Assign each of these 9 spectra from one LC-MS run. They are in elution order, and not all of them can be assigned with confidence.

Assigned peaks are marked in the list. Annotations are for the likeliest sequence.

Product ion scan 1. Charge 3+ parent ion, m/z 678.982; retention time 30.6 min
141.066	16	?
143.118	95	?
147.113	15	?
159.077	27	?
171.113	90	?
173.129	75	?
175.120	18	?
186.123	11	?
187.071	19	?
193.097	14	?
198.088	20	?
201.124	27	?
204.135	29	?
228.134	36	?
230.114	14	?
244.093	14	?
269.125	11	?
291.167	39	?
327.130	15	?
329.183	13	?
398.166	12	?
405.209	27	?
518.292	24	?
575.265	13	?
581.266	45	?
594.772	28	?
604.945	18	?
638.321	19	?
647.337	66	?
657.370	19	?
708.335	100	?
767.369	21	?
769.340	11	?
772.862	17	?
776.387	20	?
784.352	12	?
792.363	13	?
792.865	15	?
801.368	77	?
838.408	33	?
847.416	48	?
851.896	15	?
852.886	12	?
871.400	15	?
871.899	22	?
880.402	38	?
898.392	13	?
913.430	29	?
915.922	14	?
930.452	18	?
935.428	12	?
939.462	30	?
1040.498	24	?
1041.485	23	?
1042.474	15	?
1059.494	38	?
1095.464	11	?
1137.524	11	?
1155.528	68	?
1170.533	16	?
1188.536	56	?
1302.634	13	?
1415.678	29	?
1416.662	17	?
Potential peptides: none found
Measured neutral mass: 2033.924 Da

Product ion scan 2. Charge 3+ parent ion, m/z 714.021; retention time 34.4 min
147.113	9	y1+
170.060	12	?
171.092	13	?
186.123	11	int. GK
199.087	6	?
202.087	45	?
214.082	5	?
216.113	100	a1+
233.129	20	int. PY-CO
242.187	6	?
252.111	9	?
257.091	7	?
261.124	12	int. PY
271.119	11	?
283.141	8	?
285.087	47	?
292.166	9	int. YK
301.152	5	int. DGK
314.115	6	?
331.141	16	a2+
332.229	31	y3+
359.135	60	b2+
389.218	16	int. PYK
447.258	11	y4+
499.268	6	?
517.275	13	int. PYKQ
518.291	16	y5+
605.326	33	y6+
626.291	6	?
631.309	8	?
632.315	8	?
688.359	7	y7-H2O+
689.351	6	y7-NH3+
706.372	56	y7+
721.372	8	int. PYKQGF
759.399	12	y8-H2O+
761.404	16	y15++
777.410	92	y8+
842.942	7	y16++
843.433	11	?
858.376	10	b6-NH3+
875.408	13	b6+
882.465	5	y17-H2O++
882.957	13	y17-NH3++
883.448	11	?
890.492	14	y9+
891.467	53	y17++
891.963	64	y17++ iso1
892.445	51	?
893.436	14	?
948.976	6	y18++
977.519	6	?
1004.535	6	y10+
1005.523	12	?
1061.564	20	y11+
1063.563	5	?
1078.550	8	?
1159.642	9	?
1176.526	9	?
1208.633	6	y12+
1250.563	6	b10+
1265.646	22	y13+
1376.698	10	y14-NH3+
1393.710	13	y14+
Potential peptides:
  [+57.0215]-WDPYKQGFGNIATSADGKK (medium, 75%)
Measured neutral mass: 2139.041 Da

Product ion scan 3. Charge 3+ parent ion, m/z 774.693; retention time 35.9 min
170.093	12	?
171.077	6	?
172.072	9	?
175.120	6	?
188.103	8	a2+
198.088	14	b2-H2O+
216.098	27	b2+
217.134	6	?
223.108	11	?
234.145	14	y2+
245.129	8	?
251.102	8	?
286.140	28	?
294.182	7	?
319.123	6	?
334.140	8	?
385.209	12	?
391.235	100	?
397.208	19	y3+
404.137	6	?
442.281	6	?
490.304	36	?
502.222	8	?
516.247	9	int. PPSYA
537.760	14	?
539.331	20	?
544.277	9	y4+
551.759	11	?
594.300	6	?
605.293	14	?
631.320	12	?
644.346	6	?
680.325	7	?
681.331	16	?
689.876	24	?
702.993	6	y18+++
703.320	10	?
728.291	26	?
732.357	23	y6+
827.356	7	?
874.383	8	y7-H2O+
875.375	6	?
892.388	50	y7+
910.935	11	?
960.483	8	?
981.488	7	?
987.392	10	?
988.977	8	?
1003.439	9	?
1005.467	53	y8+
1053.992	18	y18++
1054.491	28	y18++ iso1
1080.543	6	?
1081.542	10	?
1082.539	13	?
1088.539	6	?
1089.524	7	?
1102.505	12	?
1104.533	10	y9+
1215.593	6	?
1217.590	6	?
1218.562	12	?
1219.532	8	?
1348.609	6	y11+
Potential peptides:
  [+57.0215]-TGPPSYAKDDEVIC[+57.0215]TSFYSK (medium, 70%)
Measured neutral mass: 2321.057 Da

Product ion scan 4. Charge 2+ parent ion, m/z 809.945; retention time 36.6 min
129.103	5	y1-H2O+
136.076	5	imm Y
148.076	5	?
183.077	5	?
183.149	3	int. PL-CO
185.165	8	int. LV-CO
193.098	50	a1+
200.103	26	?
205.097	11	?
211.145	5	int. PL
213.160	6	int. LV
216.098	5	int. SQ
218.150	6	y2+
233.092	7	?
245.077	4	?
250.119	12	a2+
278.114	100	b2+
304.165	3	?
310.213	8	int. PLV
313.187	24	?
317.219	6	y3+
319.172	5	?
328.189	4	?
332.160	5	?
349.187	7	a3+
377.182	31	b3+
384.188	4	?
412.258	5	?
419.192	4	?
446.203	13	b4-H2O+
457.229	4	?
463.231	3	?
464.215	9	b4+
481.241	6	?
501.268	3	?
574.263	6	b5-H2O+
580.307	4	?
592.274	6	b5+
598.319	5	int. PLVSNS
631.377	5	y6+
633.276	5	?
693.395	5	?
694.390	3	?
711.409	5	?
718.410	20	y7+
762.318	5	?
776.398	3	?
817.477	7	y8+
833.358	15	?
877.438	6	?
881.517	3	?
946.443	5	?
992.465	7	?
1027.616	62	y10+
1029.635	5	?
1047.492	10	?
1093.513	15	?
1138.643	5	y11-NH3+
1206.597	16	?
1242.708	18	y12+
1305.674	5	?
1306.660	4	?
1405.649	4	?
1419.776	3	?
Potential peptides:
  [+57.0215]-YGVSQPLVSNSIVAK (medium, 70%)
Measured neutral mass: 1617.875 Da

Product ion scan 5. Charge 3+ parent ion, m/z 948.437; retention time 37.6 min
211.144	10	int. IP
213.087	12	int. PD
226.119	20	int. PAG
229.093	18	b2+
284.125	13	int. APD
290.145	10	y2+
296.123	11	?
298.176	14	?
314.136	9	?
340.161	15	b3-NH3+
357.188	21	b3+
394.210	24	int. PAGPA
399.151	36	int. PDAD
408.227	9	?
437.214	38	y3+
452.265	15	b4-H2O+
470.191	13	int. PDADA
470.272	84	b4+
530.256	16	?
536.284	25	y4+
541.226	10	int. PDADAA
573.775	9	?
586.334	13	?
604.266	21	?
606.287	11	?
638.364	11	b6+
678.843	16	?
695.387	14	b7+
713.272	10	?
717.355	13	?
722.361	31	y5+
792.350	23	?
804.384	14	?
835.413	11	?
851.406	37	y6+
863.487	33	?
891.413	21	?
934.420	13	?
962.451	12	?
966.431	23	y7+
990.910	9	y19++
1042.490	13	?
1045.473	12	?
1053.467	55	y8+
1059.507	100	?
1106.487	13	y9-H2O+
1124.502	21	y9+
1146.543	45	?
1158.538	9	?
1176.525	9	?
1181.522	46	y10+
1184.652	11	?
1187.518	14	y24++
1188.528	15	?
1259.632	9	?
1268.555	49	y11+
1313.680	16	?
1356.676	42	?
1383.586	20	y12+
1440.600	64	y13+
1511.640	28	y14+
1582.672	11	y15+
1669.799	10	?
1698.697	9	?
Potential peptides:
  [+57.0215]-GNKIPAGPAPDADAAGDSGASDEWVFDR (medium, 75%)
Measured neutral mass: 2842.289 Da

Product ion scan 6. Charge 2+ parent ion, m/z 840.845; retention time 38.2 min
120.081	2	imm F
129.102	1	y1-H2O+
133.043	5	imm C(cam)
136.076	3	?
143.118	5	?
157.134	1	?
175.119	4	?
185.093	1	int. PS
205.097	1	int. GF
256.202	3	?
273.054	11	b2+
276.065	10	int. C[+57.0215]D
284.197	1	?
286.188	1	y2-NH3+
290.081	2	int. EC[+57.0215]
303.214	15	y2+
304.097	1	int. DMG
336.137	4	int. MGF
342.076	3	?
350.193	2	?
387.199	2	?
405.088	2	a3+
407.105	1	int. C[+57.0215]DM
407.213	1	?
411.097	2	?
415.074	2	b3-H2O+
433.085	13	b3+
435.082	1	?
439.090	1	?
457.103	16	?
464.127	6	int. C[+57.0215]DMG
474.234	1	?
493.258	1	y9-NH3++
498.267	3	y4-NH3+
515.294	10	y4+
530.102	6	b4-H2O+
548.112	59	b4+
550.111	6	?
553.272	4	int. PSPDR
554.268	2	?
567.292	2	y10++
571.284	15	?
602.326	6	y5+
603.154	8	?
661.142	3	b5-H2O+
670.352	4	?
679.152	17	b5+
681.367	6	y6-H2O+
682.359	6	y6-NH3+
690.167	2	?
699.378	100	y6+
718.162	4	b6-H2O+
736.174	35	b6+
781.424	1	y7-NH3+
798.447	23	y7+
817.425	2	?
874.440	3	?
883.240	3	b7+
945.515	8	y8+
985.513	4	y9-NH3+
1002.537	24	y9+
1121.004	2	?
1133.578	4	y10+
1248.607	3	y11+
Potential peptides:
  C[+39.9949]EC[+57.0215]DMGFVPSPDRK (medium, 75%)
Measured neutral mass: 1679.675 Da

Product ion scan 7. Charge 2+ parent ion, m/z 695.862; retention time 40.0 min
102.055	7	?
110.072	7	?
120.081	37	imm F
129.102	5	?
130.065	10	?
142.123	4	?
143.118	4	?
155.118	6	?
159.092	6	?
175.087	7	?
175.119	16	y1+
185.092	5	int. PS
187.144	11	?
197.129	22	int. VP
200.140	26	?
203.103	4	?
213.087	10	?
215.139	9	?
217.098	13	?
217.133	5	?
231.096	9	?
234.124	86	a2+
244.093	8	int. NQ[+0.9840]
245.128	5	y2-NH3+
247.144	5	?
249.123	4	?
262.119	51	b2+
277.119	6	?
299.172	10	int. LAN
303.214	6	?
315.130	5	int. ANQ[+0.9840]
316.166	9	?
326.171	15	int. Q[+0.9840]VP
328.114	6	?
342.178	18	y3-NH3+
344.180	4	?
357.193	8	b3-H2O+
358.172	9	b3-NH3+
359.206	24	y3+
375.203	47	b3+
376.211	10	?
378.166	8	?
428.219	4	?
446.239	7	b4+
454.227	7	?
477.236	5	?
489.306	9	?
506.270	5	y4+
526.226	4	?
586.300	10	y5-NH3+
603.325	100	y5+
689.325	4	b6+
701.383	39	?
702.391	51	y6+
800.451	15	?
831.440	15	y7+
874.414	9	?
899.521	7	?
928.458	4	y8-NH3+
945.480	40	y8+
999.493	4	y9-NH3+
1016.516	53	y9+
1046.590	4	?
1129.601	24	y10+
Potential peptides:
  NFLANQ[+0.9840]VPFPSR (high, 98%)
Calculated mass: 1389.7041 Da | Measured neutral mass: 1389.709 Da

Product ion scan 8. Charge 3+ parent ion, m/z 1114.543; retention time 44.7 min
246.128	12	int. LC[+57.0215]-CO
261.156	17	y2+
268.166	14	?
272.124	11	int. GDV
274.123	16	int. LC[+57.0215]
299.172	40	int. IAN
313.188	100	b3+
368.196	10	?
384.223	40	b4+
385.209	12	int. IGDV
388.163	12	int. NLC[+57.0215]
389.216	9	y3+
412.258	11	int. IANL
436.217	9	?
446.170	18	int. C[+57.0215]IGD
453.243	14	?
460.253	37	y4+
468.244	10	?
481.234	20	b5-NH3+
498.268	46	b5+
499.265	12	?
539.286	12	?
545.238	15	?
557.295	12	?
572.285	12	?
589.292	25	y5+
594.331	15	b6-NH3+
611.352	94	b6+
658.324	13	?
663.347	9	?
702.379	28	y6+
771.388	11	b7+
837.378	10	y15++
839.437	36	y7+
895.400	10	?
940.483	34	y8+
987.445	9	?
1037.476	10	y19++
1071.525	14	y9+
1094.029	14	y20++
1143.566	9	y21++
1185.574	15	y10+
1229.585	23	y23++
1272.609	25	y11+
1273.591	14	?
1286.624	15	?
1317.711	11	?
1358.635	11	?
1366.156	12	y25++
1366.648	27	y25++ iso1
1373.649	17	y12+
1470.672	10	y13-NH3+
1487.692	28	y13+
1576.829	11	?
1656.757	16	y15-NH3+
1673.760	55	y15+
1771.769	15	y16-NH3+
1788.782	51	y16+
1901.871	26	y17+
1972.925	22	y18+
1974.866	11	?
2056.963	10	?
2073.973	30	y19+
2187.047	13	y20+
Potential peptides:
  [+57.0215]-AAIANLC[+57.0215]IGDVITAIDGENTSNMTHLEAQNK (medium, 70%)
Measured neutral mass: 3340.607 Da

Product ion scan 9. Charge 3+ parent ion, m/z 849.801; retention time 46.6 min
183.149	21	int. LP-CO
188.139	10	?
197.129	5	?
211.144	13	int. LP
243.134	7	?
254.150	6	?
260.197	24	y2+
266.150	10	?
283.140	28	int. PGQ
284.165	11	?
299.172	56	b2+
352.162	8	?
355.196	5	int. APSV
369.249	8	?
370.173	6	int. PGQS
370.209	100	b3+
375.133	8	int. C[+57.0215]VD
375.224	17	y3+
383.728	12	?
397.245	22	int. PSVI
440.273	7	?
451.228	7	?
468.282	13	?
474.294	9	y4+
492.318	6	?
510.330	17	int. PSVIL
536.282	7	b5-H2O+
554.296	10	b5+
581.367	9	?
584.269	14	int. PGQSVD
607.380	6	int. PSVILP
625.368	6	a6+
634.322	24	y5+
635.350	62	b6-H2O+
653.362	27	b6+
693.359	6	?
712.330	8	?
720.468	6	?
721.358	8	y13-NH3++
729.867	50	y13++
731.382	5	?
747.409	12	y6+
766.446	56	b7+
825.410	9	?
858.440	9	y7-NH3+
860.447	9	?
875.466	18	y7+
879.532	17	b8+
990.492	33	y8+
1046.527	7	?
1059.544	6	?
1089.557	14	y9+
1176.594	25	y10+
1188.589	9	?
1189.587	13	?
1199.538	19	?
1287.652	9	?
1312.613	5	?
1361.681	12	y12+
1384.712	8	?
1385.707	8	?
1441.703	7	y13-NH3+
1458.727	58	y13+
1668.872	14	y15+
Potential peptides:
  [+57.0215]-IQAPSVILPLPGQSVDQLC[+57.0215]VDLK (medium, 75%)
Measured neutral mass: 2546.381 Da

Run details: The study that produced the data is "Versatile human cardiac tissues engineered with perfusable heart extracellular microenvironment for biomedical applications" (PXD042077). Species of origin: Sus scrofa domesticus. Sample conditions: material: decellularized heart extracellular matrix hydrogel. The protein sample was treated with trypsin for digestion. Note that the data were acquired on Q Exactive HF with HCD fragmentation.